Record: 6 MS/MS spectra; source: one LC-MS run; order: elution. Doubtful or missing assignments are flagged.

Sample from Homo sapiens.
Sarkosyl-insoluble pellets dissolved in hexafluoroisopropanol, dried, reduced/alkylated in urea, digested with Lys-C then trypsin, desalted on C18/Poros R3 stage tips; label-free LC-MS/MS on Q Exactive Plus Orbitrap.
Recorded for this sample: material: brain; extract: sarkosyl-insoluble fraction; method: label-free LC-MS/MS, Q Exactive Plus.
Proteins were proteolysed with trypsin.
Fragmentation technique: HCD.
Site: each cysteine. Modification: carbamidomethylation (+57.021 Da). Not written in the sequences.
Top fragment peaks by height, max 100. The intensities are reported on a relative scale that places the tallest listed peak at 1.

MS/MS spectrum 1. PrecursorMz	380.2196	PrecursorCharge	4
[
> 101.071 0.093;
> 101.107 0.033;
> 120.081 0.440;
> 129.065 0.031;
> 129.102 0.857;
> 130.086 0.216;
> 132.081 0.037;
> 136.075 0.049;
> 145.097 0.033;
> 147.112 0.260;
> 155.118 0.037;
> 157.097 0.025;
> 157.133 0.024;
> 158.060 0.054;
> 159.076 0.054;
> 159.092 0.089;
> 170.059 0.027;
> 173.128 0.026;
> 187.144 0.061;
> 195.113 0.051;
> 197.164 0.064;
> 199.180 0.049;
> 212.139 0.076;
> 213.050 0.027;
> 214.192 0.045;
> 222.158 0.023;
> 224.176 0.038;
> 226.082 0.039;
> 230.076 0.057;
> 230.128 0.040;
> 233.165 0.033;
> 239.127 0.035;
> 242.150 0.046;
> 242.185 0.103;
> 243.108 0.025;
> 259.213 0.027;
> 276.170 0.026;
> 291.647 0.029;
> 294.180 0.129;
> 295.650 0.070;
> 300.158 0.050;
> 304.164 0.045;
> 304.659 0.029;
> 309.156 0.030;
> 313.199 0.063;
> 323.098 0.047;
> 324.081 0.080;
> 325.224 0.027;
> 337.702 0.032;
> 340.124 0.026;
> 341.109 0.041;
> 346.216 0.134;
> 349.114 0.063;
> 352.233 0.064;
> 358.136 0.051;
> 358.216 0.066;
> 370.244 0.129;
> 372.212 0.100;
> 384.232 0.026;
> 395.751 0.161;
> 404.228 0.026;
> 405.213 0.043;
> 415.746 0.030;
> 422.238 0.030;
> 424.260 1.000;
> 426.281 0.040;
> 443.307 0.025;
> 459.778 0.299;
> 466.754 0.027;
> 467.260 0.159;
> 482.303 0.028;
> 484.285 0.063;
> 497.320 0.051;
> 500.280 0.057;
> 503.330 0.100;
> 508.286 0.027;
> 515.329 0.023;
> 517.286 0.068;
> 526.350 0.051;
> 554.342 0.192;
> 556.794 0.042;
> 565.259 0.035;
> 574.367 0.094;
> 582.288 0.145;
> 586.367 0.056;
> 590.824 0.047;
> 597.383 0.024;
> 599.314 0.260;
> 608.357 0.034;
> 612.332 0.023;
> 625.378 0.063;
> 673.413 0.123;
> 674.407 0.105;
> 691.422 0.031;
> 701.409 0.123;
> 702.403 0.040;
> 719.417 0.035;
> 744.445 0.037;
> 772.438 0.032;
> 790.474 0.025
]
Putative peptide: KIQNDAGVRIQFK as its M+1 isotope
ID confidence: high, 99%
Alternative assignments: none
Theoretical neutral mass: 1515.8522 Da | Neutral mass: 1516.849 Da (M+1 peak) | Stretches of unproven order: K1-I2, R9-I10
Annotation:
- 101.071: Imm-Q
- 101.107: a1+
- 120.081: Imm-F
- 129.065: int(AG)
- 129.102: y1-H2O+
- 130.086: y1-NH3+
- 147.112: y1+
- 157.097: int(GV)
- 214.192: a2+
- 224.176: b2-H2O+
- 230.076: int(ND)
- 242.150: int(IQ)
- 242.185: b2+
- 243.108: int(QN)
- 276.170: y2-H2O+
- 291.647: b5-NH3++
- 294.180: y2+
- 300.158: b5++
- 313.199: int(GVR)
- 337.702: y5-NH3++
- 346.216: y5++
- 352.233: b3-H2O+
- 358.136: int(QND)
- 370.244: b3+
- 384.232: int(AGVR)
- 395.751: y6++
- 404.228: y3-H2O+
- 405.213: y3-NH3+
- 415.746: y7-NH3++
- 422.238: y3+
- 424.260: y7++
- 426.281: int(GVRI)
- 459.778: y8++
- 467.260: b4-NH3+
- 484.285: b4+
- 497.320: int(VRIQ)
- 508.286: y9-H2O++
- 517.286: y9++
- 582.288: b5-NH3+
- 599.314: b5+
- 691.422: y5+

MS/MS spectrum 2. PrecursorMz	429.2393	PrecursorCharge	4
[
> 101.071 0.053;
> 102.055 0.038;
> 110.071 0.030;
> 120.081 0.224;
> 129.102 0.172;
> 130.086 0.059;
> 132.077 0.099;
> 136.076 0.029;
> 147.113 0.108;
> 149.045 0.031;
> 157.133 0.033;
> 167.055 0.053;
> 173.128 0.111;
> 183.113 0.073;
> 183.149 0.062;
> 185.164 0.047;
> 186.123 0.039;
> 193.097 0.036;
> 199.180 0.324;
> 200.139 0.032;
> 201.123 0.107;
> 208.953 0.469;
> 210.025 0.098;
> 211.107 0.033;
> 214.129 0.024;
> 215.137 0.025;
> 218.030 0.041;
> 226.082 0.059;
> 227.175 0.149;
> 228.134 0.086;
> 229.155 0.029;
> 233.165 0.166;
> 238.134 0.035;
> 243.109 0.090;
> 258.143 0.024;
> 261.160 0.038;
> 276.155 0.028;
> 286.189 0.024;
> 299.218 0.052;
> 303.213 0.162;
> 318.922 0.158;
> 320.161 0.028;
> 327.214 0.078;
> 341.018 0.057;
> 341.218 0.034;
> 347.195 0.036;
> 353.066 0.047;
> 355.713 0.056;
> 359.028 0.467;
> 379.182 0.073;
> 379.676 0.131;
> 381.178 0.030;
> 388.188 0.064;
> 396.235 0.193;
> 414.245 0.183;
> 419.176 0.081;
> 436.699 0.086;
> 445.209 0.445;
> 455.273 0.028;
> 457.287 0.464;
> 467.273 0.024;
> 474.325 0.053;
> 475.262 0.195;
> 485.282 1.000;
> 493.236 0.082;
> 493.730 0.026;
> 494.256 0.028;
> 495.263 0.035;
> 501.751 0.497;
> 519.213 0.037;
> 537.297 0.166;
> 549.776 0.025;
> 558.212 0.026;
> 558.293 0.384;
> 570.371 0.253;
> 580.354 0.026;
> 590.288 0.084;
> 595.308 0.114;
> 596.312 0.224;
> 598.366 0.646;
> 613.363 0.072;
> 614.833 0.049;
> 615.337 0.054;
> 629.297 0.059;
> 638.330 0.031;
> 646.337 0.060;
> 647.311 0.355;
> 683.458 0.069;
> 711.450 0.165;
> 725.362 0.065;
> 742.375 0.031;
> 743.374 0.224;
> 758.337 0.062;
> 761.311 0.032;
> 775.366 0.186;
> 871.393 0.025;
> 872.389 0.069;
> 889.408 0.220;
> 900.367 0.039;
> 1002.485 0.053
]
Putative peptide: RGISALLLNQGDGDRK as its M+1 isotope
ID confidence: high, 99%
Alternative assignments: none
Theoretical neutral mass: 1711.9329 Da | Source protein: Sodium/calcium exchanger 2 (SLC8A2, Q9UPR5) | Neutral mass: 1712.928 Da (M+1 peak) | Stretches of unproven order: R1-G2, G13-D14
Annotation:
- 101.071: Imm-Q
- 129.102: y1-H2O+
- 130.086: y1-NH3+
- 147.113: y1+
- 173.128: int(IS-CO)
- 183.113: int(IS-H2O)
- 199.180: int(LL-CO)
- 200.139: int(LN-CO)
- 201.123: int(IS)
- 214.129: b2+
- 227.175: int(LL)
- 228.134: int(LN)
- 238.134: y4++
- 243.109: int(NQ)
- 258.143: int(GIS)
- 286.189: y2-NH3+
- 299.218: a3+
- 303.213: y2+
- 327.214: b3+
- 341.218: int(LLN)
- 379.182: y7-H2O++
- 379.676: y7-NH3++
- 388.188: y7++
- 396.235: b4-H2O+
- 414.245: b4+
- 436.699: y8-NH3++
- 445.209: y8++
- 457.287: a5+
- 467.273: b5-H2O+
- 475.262: y4+
- 485.282: b5+
- 493.236: y9-NH3++
- 501.751: y9++
- 549.776: y10-NH3++
- 558.293: y10++
- 570.371: a6+
- 580.354: b6-H2O+
- 590.288: y5+
- 598.366: b6+
- 614.833: y11++
- 615.337: y11++ M+1
- 629.297: y6-H2O+
- 647.311: y6+
- 683.458: a7+
- 711.450: b7+
- 758.337: y7-NH3+
- 775.366: y7+
- 871.393: y8-H2O+
- 872.389: y8-NH3+
- 889.408: y8+
- 1002.485: y9+

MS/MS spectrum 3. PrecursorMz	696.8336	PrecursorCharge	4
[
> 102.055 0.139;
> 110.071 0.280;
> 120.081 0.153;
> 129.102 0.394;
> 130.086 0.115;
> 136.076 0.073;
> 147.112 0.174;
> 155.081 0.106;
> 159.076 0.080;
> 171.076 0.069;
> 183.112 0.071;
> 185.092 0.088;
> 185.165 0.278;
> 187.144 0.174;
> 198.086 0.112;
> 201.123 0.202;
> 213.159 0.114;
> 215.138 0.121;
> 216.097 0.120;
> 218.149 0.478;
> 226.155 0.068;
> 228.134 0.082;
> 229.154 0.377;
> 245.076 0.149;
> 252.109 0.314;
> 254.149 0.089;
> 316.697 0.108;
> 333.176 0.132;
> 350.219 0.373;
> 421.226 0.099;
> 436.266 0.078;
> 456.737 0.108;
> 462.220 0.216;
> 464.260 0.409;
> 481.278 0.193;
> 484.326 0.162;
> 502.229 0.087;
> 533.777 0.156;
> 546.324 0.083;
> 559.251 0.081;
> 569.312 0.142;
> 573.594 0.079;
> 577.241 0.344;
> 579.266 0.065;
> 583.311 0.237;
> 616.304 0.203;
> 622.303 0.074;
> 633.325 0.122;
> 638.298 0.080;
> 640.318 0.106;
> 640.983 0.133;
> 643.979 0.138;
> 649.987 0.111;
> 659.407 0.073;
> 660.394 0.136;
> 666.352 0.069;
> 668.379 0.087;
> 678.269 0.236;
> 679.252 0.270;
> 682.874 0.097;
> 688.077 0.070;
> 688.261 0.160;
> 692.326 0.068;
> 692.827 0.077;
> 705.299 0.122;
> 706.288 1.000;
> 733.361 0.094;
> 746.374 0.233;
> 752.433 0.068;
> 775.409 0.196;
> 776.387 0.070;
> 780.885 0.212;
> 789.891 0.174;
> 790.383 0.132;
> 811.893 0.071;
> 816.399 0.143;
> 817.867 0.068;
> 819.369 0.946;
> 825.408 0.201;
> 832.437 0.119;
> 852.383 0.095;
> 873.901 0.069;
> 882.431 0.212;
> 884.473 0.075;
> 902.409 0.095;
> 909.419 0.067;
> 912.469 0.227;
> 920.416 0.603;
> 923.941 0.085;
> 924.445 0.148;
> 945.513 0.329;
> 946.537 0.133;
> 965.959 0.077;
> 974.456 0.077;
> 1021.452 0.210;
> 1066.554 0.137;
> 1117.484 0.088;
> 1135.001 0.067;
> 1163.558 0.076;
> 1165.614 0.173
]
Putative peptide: VIHNPVDGIKESSDSANTTIEDEDAK
ID confidence: high, 99%
Alternative assignments: none
Theoretical neutral mass: 2783.3097 Da | Source protein: Calcium/calmodulin-dependent protein kinase type II subunit beta (CAMK2B, Q13554) | Neutral mass: 2783.305 Da | Stretches of unproven order: V1-I2, P5-D7, K10-D14
Annotation:
- 102.055: Imm-E
- 110.071: Imm-H
- 129.102: y1-H2O+
- 130.086: y1-NH3+
- 147.112: y1+
- 159.076: int(SA)
- 185.165: a2+
- 187.144: int(TI-CO)
- 198.086: int(NT-H2O)
- 201.123: y2-NH3+
- 213.159: b2+
- 215.138: int(TI)
- 216.097: int(NT)
- 218.149: y2+
- 245.076: int(ED)
- 252.109: int(HN)
- 333.176: y3+
- 350.219: b3+
- 436.266: a4+
- 462.220: y4+
- 464.260: b4+
- 502.229: y9-H2O++
- 559.251: y10-H2O++
- 577.241: y5+
- 622.303: b18+++
- 692.326: precursor-H2O++++
- 706.288: y6+
- 746.374: b14++
- 775.409: b7+
- 780.885: b15-H2O++
- 789.891: b15++
- 816.399: b16-H2O++
- 819.369: y7+
- 825.408: b16++
- 832.437: b8+
- 882.431: b17++
- 902.409: y8-H2O+
- 920.416: y8+
- 923.941: b18-H2O++
- 924.445: b18-NH3++
- 945.513: b9+
- 1117.484: y10-H2O+

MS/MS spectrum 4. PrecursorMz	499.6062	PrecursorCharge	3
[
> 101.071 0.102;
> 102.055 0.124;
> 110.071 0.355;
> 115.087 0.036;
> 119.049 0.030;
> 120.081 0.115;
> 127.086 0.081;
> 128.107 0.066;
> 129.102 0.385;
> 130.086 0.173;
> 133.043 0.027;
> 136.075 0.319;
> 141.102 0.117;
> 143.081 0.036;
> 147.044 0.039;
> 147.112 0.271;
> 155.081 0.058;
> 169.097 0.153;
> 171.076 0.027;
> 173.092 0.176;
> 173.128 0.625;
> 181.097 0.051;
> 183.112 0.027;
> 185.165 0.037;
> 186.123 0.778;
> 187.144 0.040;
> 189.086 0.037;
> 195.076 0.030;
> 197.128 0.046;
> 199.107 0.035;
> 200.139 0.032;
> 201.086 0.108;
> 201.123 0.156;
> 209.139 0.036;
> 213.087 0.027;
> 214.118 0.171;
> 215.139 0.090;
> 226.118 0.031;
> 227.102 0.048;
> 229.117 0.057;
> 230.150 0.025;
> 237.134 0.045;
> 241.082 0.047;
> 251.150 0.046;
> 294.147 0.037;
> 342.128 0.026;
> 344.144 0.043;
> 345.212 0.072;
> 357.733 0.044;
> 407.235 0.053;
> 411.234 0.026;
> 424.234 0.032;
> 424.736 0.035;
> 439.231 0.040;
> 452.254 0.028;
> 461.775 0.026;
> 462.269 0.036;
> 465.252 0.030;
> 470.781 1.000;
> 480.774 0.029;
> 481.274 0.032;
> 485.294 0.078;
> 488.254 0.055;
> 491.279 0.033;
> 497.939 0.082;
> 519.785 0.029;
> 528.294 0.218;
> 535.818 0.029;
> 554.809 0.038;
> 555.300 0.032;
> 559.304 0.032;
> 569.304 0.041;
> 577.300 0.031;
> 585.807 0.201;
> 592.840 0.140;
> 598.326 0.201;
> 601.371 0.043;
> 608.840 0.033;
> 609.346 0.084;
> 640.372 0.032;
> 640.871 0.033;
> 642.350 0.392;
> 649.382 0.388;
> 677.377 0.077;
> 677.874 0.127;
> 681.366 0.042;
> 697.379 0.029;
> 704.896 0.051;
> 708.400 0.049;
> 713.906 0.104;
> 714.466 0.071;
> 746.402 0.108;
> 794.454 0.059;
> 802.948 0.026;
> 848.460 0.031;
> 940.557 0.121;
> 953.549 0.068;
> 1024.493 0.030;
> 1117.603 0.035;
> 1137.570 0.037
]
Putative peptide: NVLDDPELRQGIK
ID confidence: high, 99%
Alternative assignments: none
Theoretical neutral mass: 1495.7995 Da | Source protein: Glutaredoxin-related protein 5, mitochondrial (GLRX5, Q86SX6) | Neutral mass: 1495.797 Da | Stretches of unproven order: N1-V2, P6-E7, R9-I12
Annotation:
- 101.071: Imm-Q
- 102.055: Imm-E
- 129.102: y1-H2O+
- 130.086: y1-NH3+
- 147.112: y1+
- 186.123: a2+
- 214.118: b2+
- 342.128: int(DPE)
- 344.144: int(LDD)
- 357.733: y6++
- 461.775: y8-H2O++
- 462.269: y8-NH3++
- 470.781: y8++
- 519.785: y9-NH3++
- 528.294: y9++
- 585.807: y10++
- 601.371: y5+
- 642.350: y11++
- 681.366: int(PELRQG)
- 714.466: y6+
- 940.557: y8+

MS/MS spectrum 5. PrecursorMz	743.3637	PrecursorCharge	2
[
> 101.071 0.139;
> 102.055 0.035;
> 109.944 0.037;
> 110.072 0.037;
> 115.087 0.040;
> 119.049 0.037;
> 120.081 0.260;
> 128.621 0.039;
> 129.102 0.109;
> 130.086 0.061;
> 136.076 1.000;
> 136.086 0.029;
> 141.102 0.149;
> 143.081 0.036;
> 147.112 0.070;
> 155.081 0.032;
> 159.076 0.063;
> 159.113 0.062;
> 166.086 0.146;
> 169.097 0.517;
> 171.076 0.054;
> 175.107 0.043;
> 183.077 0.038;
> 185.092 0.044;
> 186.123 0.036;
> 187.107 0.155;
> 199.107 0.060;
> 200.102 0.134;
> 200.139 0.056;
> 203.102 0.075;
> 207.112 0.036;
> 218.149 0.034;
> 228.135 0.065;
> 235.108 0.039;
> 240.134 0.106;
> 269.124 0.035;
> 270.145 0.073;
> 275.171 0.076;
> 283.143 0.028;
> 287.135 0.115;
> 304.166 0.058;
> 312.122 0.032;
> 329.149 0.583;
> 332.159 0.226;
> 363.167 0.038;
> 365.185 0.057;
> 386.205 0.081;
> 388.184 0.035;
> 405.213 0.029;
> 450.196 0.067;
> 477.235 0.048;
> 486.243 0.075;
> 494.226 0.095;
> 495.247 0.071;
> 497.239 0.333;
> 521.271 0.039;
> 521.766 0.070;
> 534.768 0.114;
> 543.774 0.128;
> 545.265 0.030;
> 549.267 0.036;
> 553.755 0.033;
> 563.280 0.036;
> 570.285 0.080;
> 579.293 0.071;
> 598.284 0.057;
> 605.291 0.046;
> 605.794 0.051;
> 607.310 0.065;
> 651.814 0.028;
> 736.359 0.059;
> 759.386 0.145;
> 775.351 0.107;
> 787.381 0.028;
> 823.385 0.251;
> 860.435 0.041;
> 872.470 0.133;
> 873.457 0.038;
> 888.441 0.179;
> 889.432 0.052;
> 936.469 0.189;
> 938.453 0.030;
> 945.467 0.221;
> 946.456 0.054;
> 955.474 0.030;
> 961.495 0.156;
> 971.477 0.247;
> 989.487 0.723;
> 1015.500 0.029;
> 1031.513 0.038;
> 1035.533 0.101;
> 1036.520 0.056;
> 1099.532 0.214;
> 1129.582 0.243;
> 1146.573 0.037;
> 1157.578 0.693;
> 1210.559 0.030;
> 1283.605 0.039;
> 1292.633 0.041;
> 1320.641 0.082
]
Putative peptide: TTEGRTELTPAYF
ID confidence: high, 99%
Alternative assignments: none
Theoretical neutral mass: 1484.7147 Da | Source protein: Dihydropteridine reductase (QDPR, P09417) | Neutral mass: 1484.713 Da | Stretches of unproven order: E3-R5, T6-E7
Annotation:
- 102.055: Imm-E
- 120.081: Imm-F
- 136.076: Imm-Y
- 141.102: int(PA-CO)
- 166.086: y1+
- 169.097: int(PA)
- 175.107: a2+
- 185.092: b2-H2O+
- 199.107: int(TP)
- 203.102: b2+
- 207.112: int(AY-CO)
- 235.108: int(AY)
- 270.145: int(TPA)
- 329.149: y2+
- 332.159: int(PAY)
- 388.184: b7++
- 486.243: b9-H2O++
- 495.247: b9++
- 497.239: y4+
- 534.768: b10-H2O++
- 543.774: b10++
- 545.265: b5+
- 570.285: b11-H2O++
- 579.293: b11++
- 598.284: y5+
- 651.814: b12-H2O++
- 775.351: b7+
- 888.441: b8+
- 961.495: a9+
- 971.477: b9-H2O+
- 989.487: b9+
- 1129.582: a11+
- 1157.578: b11+
- 1320.641: b12+

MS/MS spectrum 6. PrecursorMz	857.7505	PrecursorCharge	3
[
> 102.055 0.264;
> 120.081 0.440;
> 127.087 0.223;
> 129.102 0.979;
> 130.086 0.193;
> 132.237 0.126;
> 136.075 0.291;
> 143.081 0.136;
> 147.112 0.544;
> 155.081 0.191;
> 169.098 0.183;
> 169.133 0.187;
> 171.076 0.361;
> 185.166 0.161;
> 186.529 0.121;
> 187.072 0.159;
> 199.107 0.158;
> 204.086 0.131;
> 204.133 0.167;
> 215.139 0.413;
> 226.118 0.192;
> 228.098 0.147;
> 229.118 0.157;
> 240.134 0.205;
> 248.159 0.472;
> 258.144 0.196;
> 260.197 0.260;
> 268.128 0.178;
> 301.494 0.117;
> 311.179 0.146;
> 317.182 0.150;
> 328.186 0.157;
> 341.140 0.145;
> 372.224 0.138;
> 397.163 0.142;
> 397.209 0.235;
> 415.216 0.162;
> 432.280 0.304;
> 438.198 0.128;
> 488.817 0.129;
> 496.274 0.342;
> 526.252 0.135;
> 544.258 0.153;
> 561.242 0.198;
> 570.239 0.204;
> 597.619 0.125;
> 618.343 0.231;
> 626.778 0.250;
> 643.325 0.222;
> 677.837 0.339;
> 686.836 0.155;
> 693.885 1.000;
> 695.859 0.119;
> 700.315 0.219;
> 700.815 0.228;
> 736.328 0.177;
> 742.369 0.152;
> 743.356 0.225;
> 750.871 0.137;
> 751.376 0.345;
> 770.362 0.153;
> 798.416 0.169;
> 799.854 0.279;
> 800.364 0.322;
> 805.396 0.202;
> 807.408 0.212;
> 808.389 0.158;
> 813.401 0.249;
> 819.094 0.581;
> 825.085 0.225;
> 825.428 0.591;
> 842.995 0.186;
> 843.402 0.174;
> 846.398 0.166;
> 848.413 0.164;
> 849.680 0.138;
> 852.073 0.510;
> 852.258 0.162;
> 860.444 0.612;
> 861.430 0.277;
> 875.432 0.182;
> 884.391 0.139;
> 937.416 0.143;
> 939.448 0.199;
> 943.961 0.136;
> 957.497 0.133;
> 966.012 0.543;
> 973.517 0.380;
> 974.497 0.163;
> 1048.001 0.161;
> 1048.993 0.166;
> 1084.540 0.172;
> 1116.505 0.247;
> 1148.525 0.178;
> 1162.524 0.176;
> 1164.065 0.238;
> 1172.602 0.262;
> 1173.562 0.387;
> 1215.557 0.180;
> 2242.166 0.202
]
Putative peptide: KEESS[Phospho]PSRSALFAQLNQGEAITK
ID confidence: medium, 70%
Alternative assignments: KEES[Phospho]SPSRSALFAQLNQGEAITK, very low, 20%
Source protein: Adenylyl cyclase-associated protein 2 (CAP2, P40123) | Neutral mass: 2570.230 Da
Annotation (top candidate):
- 102.055: Imm-E
- 120.081: Imm-F
- 129.102: y1-H2O+
- 130.086: y1-NH3+
- 147.112: y1+
- 240.134: b2-H2O+
- 248.159: y2+
- 258.144: b2+
- 415.216: int(EAIT)
- 432.280: y4+
- 570.239: b10++
- 618.343: y6+
- 626.778: b11++
- 700.315: b12++
- 700.815: b12++ M+1
- 750.871: b14-H3PO4++
- 799.854: b14++
- 807.408: b15-H3PO4++
- 825.085: precursor-H3PO4+++
- 852.073: precursor-NH3+++
- 860.444: y8+
- 957.497: y18-NH3++
- 966.012: y18++